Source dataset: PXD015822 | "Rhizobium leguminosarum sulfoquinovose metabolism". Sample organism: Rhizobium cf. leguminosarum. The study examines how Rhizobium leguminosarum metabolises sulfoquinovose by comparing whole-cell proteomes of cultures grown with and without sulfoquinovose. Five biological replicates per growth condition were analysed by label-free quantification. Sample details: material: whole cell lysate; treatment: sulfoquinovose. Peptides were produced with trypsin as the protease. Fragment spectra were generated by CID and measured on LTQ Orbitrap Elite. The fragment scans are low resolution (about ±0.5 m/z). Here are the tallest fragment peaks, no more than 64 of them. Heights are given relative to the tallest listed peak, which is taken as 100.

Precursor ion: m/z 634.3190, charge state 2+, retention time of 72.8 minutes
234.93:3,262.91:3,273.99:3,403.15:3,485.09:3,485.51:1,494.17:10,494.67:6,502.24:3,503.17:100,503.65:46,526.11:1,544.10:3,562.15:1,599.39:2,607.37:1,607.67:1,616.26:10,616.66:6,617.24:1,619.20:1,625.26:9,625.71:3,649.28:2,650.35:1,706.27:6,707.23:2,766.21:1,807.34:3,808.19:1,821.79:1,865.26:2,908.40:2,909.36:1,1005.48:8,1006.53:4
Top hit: DFPTTGFVEVR (prob. 99%)
Modifications: none | Molecular formula: C58H86N14O18 | Matched intensity: 69% | Bond coverage: 8 of 10 | Residues whose order the peaks leave open: D1-F2, V10-R11
Annotated peaks: 503.17 -> y9++, 494.17 -> y9-H2O++, 625.26 -> precursor-H2O++, 1005.48 -> y9, 706.27 -> y6, 1006.53 -> y9 13C, 485.09 -> y4-NH3, 807.34 -> y7, 544.10 -> b5-H2O, 273.99 -> y2, 234.93 -> a2, 502.24 -> y4, 403.15 -> y3, 262.91 -> b2, 707.23 -> y6 13C, 649.28 -> y5, 908.40 -> y8, 865.26 -> b8, 562.15 -> b5, 619.20 -> b6, 909.36 -> y8 13C, 808.19 -> y7 13C, 650.35 -> y5 13C, 766.21 -> b7